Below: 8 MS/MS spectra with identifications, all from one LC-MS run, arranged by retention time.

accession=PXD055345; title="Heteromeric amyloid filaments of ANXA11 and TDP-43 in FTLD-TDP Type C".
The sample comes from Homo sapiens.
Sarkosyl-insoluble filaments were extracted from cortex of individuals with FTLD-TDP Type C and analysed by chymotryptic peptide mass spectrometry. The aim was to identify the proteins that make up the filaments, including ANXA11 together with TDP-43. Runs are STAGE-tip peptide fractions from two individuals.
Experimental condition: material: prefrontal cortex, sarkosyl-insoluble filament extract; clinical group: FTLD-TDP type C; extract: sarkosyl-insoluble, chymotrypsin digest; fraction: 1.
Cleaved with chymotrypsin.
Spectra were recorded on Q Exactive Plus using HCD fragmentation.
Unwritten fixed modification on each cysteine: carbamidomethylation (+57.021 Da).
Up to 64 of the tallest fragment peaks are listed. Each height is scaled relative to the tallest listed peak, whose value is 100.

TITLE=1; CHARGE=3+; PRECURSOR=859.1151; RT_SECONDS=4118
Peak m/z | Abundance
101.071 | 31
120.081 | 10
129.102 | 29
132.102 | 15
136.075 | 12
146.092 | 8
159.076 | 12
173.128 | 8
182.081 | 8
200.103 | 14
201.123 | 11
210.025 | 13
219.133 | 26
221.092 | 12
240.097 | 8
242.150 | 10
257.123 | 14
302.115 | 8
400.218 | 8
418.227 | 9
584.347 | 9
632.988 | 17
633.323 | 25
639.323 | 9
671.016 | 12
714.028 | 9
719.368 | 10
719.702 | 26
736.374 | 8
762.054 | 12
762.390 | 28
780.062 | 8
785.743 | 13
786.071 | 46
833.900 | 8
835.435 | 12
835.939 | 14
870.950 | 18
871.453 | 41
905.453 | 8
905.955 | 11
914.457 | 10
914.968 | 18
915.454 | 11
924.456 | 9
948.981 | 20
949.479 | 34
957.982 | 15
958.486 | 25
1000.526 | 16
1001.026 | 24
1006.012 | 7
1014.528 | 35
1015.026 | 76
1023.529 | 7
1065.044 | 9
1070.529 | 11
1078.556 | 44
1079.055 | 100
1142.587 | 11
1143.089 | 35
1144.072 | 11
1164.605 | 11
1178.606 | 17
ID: LARKDSETGENIRQAASSLQQASL selected as M+2 (90%)
Matched intensity: 54%; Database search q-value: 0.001; Organism: Homo sapiens; Residues whose order the peaks leave open: L1-D5, S6-G9, E10-A15
Annotation: imm. Q 101.071 | y1 132.102 | y2-H2O 201.123 | y2 219.133 | y4-H2O 400.218 | y4 418.227 | b5 584.347 | b15++ 835.435 | b15++ 13C 835.939 | b16++ 870.950 | b16++ 13C 871.453 | b17-H2O++ 905.453 | b17-NH3++ 905.955 | b17++ 914.457 | b18-H2O++ 948.981 | b18-NH3++ 949.479 | b18++ 957.982 | b9 958.486 | b19-NH3++ 1006.012 | b19++ 1014.528 | b19++ 13C 1015.026 | b10-NH3 1070.529 | b20++ 1078.556 | b20++ 13C 1079.055 | b21++ 1142.587 | b21++ 13C 1143.089

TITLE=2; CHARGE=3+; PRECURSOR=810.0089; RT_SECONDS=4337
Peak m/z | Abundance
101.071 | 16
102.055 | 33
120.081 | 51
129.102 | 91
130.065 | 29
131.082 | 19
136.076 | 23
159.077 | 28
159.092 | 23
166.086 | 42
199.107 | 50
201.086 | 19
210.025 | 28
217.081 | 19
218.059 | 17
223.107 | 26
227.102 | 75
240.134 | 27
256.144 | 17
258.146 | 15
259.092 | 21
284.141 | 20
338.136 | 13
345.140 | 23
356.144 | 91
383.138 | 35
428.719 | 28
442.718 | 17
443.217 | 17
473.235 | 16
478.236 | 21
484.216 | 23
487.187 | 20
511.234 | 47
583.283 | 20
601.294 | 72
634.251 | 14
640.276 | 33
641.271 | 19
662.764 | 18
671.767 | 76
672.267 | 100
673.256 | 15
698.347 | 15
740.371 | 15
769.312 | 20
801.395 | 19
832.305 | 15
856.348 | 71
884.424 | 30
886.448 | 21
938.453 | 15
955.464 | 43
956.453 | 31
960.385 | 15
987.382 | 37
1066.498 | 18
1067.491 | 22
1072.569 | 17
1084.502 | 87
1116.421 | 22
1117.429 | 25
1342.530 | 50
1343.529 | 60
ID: ASGEKQPWAEPEEMSEEKCGF selected as M+2 (90%)
Matched intensity: 80%; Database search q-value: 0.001; Organism: Homo sapiens; Residues whose order the peaks leave open: A1-S2, G3-E4, P11-E12
Annotation: imm. Q 101.071 | imm. E 102.055 | imm. F 120.081 | a2 131.082 | b2 159.077 | imm. W 159.092 | y1 166.086 | internal-EP-CO 199.107 | internal-AE 201.086 | internal-SE 217.081 | internal-CG 218.059 | y2 223.107 | internal-EP 227.102 | internal-EK-H2O 240.134 | internal-PW-CO 256.144 | internal-EK 258.146 | internal-EE 259.092 | internal-PW 284.141 | internal-EPE-H2O 338.136 | b4 345.140 | internal-EPE 356.144 | y3 383.138 | b8++ 442.718 | b8++ 13C 443.217 | b5 473.235 | b9++ 478.236 | internal-PWAE 484.216 | internal-PEEM 487.187 | y4 511.234 | b6-H2O 583.283 | b6 601.294 | y5 640.276 | y11-H2O++ 662.764 | y11++ 671.767 | y11++ 13C 672.267 | b7 698.347 | y6 769.312 | y7 856.348 | b8 884.424 | b9 955.464 | y8 987.382 | b10-H2O 1066.498 | b10 1084.502 | y9 1116.421 | y9 13C 1117.429 | y11 1342.530 | y11 13C 1343.529

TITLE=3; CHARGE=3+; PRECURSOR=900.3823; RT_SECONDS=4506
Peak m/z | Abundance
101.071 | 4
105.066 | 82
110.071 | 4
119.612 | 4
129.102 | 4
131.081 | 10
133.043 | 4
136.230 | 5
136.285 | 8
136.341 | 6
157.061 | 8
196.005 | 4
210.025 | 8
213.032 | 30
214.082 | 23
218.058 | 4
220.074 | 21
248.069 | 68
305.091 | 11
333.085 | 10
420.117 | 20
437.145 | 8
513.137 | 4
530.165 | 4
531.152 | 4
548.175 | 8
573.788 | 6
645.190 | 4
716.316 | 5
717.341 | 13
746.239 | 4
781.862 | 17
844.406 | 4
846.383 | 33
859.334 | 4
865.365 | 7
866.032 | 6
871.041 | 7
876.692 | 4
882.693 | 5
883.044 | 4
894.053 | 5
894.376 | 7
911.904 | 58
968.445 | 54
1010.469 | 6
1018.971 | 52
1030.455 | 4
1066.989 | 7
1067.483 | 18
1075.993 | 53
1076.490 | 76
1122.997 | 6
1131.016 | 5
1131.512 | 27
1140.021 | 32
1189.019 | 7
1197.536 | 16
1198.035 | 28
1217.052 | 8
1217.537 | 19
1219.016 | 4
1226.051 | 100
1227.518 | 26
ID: SCGDQNTLMEESAEQAQRRDEML selected as M+1 (90%)
Matched intensity: 73%; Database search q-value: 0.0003; Organism: Homo sapiens; Residues whose order the peaks leave open: S12-E14, Q15-L23
Annotation: imm. Q 101.071 | imm. C(cam) 133.043 | internal-CG 218.058 | a2 220.074 | b2 248.069 | b3 305.091 | internal-CGD 333.085 | b4 420.117 | b5-H2O 530.165 | b5-NH3 531.152 | b5 548.175 | y9++ 573.788 | b6-NH3 645.190 | y12++ 717.341 | b7-NH3 746.239 | y13++ 781.862 | y14++ 846.383 | y22+++ 871.041 | parent-H2O+++ 894.053 | parent-NH3+++ 894.376 | y15++ 911.904 | y16++ 968.445 | y17++ 1018.971 | y18-H2O++ 1066.989 | y18-NH3++ 1067.483 | y18++ 1075.993 | y18++ 13C 1076.490 | y19-H2O++ 1131.016 | y19-NH3++ 1131.512 | y19++ 1140.021 | y20-NH3++ 1189.019 | y20++ 1197.536 | y20++ 13C 1198.035 | y21-NH3++ 1217.537 | y21++ 1226.051

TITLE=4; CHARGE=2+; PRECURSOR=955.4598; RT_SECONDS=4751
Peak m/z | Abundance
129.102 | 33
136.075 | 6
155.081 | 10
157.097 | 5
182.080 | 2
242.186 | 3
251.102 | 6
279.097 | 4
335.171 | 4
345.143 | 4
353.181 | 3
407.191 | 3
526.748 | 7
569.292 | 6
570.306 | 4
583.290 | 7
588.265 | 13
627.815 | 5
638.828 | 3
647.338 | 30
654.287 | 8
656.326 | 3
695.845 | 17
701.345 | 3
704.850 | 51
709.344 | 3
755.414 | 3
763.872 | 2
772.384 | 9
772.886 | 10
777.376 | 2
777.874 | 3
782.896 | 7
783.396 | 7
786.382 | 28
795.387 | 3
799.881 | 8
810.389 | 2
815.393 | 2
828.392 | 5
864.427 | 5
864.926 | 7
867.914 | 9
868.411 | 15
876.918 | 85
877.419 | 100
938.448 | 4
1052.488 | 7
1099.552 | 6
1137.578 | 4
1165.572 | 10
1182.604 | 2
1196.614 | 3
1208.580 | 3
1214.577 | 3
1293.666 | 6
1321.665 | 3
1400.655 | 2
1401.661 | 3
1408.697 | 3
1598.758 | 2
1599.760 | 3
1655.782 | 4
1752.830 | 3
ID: GVPGPTWDRGANLKDYY selected as M+1 (90%)
Matched intensity: 59%; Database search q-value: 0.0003; Organism: Homo sapiens; Residues whose order the peaks leave open: G1-V2, P5-T6, R9-A11, K14-D15
Annotation: a2 129.102 | imm. Y 136.075 | b2 157.097 | y1 182.080 | y2 345.143 | internal-PGPT 353.181 | internal-KDY 407.191 | y4 588.265 | internal-PGPTWD 654.287 | y5 701.345 | b15++ 782.896 | b15++ 13C 783.396 | y13++ 799.881 | y6 815.393 | y14++ 828.392 | b16++ 864.427 | b16++ 13C 864.926 | y15-H2O++ 867.914 | y7-H2O 868.411 | y15++ 876.918 | y15++ 13C 877.419 | y9 1099.552 | b12 1208.580 | y10 1214.577 | a13 1293.666 | b13 1321.665 | y11 1400.655 | y11 13C 1401.661 | y13 1598.758 | y13 13C 1599.760 | y14 1655.782 | y15 1752.830

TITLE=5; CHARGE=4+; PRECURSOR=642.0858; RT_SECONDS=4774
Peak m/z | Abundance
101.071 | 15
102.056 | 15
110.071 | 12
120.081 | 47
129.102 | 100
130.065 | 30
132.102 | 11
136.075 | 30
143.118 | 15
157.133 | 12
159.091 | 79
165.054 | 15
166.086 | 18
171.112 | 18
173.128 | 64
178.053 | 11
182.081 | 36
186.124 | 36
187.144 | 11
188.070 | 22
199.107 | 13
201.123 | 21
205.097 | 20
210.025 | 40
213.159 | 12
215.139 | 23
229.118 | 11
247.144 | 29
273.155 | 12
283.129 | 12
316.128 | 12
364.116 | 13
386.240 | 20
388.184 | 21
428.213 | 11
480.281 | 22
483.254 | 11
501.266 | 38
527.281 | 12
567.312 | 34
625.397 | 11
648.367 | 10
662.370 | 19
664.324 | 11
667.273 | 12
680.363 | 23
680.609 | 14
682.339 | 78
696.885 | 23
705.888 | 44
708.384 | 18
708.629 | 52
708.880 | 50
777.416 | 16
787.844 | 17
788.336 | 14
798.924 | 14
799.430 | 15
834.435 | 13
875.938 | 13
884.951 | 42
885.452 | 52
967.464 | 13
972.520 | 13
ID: TPTQVKNRPTSISWDGLDSGKLY selected as M+2 (99%)
Matched intensity: 43%; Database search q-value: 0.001; Organism: Homo sapiens; Residues whose order the peaks leave open: T1-P2, T3-Q4, K6-I12, D15-G16, G20-L22
Annotation: imm. Q 101.071 | imm. Y 136.075 | imm. W 159.091 | a2 171.112 | y1 182.081 | b2 199.107 | internal-SGK 273.155 | internal-SGKL 386.240 | internal-DSGK 388.184 | b4 428.213 | y4 480.281 | b5 527.281 | y5 567.312 | b12++ 662.370 | y6-H2O 664.324 | y6 682.339 | b13-H2O++ 696.885 | b13++ 705.888 | y7-H2O 777.416 | b14++ 798.924 | b14++ 13C 799.430 | y8-H2O 834.435 | b16-H2O++ 875.938 | b16++ 884.951 | b16++ 13C 885.452 | y9 967.464

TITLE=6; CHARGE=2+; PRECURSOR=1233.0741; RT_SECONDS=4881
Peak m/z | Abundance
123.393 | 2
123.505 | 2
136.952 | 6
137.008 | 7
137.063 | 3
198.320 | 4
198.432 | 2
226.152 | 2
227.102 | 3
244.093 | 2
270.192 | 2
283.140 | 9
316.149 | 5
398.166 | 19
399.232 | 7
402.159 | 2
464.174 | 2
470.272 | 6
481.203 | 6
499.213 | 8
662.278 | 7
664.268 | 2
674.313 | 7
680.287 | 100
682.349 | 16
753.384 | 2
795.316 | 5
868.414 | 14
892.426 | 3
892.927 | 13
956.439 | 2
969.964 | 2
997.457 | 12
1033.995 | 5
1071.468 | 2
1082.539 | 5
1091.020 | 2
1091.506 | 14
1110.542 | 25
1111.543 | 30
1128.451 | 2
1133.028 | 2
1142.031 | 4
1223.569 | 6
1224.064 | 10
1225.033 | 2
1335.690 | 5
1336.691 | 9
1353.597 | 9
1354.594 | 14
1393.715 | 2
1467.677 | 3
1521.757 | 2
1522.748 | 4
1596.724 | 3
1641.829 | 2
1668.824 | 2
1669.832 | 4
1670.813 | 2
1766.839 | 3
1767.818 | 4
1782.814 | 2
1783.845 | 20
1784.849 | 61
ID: RLEAPDADELPKGEFDPGQDTY selected as M+2 (99%)
Matched intensity: 79%; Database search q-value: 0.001; Organism: Homo sapiens; Residues whose order the peaks leave open: R1-L2, P5-D6, P11-K12, G13-E14, P17-Y22
Annotation: internal-QD 244.093 | b2 270.192 | internal-PGQ 283.140 | internal-DPGQ 398.166 | b3 399.232 | internal-GQDT 402.159 | b4 470.272 | internal-PGQDT 499.213 | y6-H2O 662.278 | internal-PKGEFD 674.313 | y6 680.287 | b6 682.349 | b7 753.384 | y7 795.316 | b8 868.414 | b16++ 892.426 | b16++ 13C 892.927 | b9 997.457 | a10 1082.539 | b10 1110.542 | b10 13C 1111.543 | y10 1128.451 | b21-NH3++ 1133.028 | b12 1335.690 | b12 13C 1336.691 | y12 1353.597 | y12 13C 1354.594 | b14 1521.757 | b14 13C 1522.748 | b15 1668.824 | b15 13C 1669.832 | b16 1783.845 | b16 13C 1784.849

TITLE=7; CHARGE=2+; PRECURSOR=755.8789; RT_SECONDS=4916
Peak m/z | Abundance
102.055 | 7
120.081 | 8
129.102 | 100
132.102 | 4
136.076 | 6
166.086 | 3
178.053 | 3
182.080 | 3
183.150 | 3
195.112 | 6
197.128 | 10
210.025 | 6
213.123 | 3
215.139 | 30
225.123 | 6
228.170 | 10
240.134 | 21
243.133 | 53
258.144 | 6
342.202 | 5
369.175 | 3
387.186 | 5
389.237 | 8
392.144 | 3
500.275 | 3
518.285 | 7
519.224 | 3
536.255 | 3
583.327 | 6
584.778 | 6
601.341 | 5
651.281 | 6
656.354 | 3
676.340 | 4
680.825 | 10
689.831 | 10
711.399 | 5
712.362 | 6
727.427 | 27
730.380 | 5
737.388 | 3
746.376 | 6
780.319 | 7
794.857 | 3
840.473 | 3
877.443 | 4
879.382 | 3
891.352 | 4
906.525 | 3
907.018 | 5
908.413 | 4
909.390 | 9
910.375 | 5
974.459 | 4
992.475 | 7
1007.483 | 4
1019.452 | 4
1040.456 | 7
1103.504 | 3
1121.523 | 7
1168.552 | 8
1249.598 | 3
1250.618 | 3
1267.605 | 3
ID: ELVKMEFDEKEL selected as M+1 (99%)
Matched intensity: 54%; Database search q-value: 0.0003; Organism: Homo sapiens; Residues whose order the peaks leave open: E1-L2
Annotation: a1 102.055 | imm. F 120.081 | y1 132.102 | a2 215.139 | b2-H2O 225.123 | internal-VK 228.170 | internal-EK-H2O 240.134 | b2 243.133 | internal-EK 258.144 | b3 342.202 | internal-EKE-H2O 369.175 | internal-EKE 387.186 | y3 389.237 | internal-EFD 392.144 | y4-H2O 500.275 | y4 518.285 | internal-KMEF 536.255 | b5-H2O 583.327 | y9++ 584.778 | b5 601.341 | b11-H2O++ 680.825 | b11++ 689.831 | b6-H2O 712.362 | b6 730.380 | parent-H2O++ 746.376 | b7 877.443 | b8-H2O 974.459 | b8 992.475 | y8 1040.456 | b9-H2O 1103.504 | b9 1121.523 | y9 1168.552 | b10 1249.598 | y10-NH3 1250.618 | y10 1267.605

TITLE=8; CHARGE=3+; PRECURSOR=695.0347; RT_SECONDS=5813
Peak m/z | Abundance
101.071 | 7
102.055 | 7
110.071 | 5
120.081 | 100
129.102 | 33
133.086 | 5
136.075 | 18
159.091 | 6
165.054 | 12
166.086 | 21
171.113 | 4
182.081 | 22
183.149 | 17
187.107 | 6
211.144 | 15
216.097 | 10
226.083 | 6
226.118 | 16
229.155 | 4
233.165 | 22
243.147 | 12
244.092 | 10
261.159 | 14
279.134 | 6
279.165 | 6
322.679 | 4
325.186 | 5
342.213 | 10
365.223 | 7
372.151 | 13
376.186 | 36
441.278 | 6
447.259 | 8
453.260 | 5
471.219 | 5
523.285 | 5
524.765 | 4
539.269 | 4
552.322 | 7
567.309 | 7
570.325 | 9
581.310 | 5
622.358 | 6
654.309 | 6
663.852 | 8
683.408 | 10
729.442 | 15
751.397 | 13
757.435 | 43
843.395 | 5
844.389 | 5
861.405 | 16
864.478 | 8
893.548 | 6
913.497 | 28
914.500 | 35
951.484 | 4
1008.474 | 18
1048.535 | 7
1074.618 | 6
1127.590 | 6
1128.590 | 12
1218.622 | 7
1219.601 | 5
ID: NEQVDKFFPLIEVNKVY selected as M+1 (99%)
Matched intensity: 38%; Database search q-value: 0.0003; Organism: Homo sapiens; Residues whose order the peaks leave open: N1-E2, D5-F7, P9-L10, N14-V16
Annotation: imm. Q 101.071 | imm. E 102.055 | imm. F 120.081 | imm. Y 136.075 | y1 182.081 | a2 216.097 | b2-H2O 226.083 | b2 244.092 | internal-VNK 342.213 | b3 372.151 | internal-VNKV 441.278 | b4 471.219 | y4 523.285 | y5 622.358 | y6 751.397 | b7-H2O 843.395 | b7-NH3 844.389 | b7 861.405 | y7 864.478 | b8 1008.474 | y9 1074.618 | b10 1218.622